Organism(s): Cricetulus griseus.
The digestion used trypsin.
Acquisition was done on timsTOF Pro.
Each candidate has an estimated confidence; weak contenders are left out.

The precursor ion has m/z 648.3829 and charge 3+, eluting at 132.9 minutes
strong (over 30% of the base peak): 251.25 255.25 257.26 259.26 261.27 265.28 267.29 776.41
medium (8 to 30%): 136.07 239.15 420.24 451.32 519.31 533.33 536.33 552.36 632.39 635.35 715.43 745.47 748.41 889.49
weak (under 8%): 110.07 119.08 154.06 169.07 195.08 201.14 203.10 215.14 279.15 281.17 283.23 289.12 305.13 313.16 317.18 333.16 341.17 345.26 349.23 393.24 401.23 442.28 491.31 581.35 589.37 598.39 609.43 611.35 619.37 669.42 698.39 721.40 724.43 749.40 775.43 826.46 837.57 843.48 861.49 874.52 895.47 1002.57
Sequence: [TMTpro]-EVVLEEGTIAFK[TMTpro]
ID confidence: 0.90
PTMs: a TMTpro tag on the N-terminus and a TMTpro tag on K12
Molecular formula: C77[13C]14H149N15[15N]4O26
Monoisotopic mass: 1942.1272 Da
Precursor mass error: -0.2 ppm
Bonds covered: 8 of 11
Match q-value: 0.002
Peak identities:
442.28: y5(2+)
451.32: y1
533.33: b2
598.39: y2
632.39: b3
669.42: y3
745.47: b4
874.52: b5